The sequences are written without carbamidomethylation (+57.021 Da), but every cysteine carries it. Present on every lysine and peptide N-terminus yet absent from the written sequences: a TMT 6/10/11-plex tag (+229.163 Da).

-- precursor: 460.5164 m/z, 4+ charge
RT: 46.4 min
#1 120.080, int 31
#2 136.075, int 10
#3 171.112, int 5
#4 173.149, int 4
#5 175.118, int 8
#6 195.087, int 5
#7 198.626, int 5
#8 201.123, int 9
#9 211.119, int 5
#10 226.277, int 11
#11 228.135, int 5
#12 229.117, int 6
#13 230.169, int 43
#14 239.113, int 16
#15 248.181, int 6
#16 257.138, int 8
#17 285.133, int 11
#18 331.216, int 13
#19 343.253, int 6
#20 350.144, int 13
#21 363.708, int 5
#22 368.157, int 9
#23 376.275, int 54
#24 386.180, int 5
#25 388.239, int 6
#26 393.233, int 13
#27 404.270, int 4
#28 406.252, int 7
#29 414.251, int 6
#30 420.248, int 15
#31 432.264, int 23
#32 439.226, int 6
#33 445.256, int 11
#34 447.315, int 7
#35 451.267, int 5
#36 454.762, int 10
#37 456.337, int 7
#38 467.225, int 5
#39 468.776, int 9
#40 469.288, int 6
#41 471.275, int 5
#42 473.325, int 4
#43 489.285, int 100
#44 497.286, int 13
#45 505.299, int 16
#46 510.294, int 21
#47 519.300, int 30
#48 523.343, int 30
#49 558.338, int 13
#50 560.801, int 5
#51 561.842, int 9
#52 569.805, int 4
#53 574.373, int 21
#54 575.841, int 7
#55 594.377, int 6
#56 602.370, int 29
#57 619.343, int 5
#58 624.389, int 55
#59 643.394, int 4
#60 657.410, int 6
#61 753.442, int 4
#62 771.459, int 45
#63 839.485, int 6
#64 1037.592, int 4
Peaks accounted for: 120.080 is imm F, 171.112 is internal-GI, 201.123 is internal-VE-CO, 211.119 is internal-TH-CO, 229.117 is internal-VE, 230.169 is tag ion, 239.113 is internal-TH, 257.138 is internal-HF-CO, 285.133 is internal-HF, 331.216 is b1, 350.144 is internal-ETH-H2O, 368.157 is internal-ETH, 376.275 is y1, 386.180 is internal-THF, 404.270 is a2, 414.251 is b2-H2O, 432.264 is b2, 454.762 is y5^2+, 467.225 is internal-VETH, 471.275 is b3-H2O, 489.285 is b3, 523.343 is y2, 560.801 is y7-H2O^2+, 569.805 is y7^2+, 574.373 is a4, 602.370 is b4, 619.343 is y8^2+, 624.389 is y3, 753.442 is y4-H2O, 771.459 is y4
First choice: TTGIVETHFTFK
ID confidence: firm, 99%
Modifications: only the fixed ones
Formula: C80[13C]8H137N17[15N]2O23
Precursor mass error: +1.1 ppm
Intensity explained: 66%
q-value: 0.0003
Neutral mass: 1838.036 Da

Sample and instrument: Source organism: Homo sapiens. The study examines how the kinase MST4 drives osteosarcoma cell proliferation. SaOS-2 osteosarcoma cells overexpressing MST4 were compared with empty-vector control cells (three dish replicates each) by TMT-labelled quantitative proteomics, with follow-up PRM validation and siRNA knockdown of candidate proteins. Peptides were generated by digestion with trypsin. The spectra come from Orbitrap Fusion, and fragmentation was by HCD.